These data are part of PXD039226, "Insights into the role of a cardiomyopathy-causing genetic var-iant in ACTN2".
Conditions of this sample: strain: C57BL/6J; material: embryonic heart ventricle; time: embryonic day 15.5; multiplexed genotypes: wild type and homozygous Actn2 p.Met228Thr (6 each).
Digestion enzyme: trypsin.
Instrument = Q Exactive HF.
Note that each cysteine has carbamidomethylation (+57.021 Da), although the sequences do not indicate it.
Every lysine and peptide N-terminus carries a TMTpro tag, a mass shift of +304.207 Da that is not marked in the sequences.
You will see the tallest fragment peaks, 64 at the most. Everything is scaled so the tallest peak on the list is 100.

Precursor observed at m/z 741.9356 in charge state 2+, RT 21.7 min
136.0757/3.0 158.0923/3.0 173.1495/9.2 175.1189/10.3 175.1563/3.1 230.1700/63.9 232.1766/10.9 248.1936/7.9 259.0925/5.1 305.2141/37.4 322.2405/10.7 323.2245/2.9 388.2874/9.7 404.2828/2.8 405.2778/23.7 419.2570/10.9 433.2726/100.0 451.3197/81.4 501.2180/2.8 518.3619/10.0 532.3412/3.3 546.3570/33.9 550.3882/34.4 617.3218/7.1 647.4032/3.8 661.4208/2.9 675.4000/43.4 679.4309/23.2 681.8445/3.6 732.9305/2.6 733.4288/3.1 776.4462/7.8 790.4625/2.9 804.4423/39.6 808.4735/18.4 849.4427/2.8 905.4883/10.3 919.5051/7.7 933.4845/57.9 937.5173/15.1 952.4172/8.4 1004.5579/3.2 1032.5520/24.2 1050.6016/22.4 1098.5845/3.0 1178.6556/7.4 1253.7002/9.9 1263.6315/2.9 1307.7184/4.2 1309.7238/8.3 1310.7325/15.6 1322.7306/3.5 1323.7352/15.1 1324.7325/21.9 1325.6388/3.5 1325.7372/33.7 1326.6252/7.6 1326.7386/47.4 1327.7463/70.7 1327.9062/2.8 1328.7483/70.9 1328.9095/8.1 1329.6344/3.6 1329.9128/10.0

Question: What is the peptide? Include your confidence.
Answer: QLEEEVK (prob. 0.99)

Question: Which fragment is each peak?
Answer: EE internal = 259.0925, intact tag = 305.2141, a1 = 405.2778, b1 = 433.2726, y1 = 451.3197, LEEE internal = 501.2180, a2 = 518.3619, b2 = 546.3570, y2 = 550.3882, a3 = 647.4032, y3-H2O = 661.4208, b3 = 675.4000, y3 = 679.4309, p-H2O^2 = 732.9305, p-NH3^2 = 733.4288, a4 = 776.4462, y4-H2O = 790.4625, b4 = 804.4423, y4 = 808.4735, a5 = 905.4883, y5-H2O = 919.5051, b5 = 933.4845, y5 = 937.5173, a6 = 1004.5579, b6 = 1032.5520, y6 = 1050.6016

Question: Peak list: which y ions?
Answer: y1, y2, y3, y4, y5 and y6.